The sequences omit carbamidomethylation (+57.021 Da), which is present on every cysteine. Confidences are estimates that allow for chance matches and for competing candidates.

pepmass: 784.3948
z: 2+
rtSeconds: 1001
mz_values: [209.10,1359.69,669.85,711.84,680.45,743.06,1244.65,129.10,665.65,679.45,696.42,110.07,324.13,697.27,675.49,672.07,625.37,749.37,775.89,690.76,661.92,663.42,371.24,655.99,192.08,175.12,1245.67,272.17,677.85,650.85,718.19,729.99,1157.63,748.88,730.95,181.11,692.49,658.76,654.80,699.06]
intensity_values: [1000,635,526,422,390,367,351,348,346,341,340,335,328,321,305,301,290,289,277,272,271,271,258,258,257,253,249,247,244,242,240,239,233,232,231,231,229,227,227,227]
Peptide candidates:
1. AHDSNAENLRAELK (prob. 0.90)
Chemical formula: C64H106N22O24; Precursor error: +0.0 ppm; Share of listed intensity explained: 33%; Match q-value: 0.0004; Order not shown by the fragments: N5-E12, L13-K14
What each peak is:
- 110.07: H immonium
- 129.10: y1-18
- 181.11: a2
- 209.10: b2
- 324.13: b3
- 654.80: b12^2
- 748.88: y13^2
- 775.89: precursor-17^2
- 1157.63: y10
- 1244.65: y11
- 1359.69: y12

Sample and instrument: Cleavage enzyme: trypsin. The instrument was Q Exactive HF, and the fragmentation method was HCD.